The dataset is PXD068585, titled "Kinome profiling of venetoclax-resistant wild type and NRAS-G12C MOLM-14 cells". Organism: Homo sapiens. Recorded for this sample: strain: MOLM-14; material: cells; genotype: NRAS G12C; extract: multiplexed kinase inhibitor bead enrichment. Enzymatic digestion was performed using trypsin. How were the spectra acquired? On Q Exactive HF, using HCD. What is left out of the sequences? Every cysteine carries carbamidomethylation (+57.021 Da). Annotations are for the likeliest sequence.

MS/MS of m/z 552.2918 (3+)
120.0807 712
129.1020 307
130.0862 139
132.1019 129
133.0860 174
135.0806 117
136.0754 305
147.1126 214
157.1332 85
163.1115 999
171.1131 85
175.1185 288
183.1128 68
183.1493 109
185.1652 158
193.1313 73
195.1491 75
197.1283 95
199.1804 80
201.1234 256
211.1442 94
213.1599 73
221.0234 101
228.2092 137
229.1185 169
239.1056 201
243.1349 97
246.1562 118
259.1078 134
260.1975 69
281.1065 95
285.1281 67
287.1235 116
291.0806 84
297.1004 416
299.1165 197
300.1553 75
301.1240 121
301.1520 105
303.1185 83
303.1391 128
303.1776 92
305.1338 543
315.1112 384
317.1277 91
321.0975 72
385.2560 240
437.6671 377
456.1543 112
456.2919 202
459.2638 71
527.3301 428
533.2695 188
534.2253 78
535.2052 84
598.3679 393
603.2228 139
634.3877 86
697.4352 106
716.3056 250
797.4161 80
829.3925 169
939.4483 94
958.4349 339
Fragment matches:
F immonium	120.08
y5	527.33
y6	598.37
b7	958.43
y1	175.12
b5	716.31
y3	385.26
y4	456.29
b6	829.39
b4	603.22
b3	456.15
y7	697.44
internal-EVA	300.16
y3^2	193.13
ID: [Acetyl]-M[Oxidation]EHFLLEVAAAPLR
Chance of being right: 99%
Mods: acetylation on the N-terminus and oxidation on M1
Bonds covered: 10 of 13
Organism: Homo sapiens
Neutral mass: 1653.854 Da
Residues the ladder does not order: M1-H3, P12-L13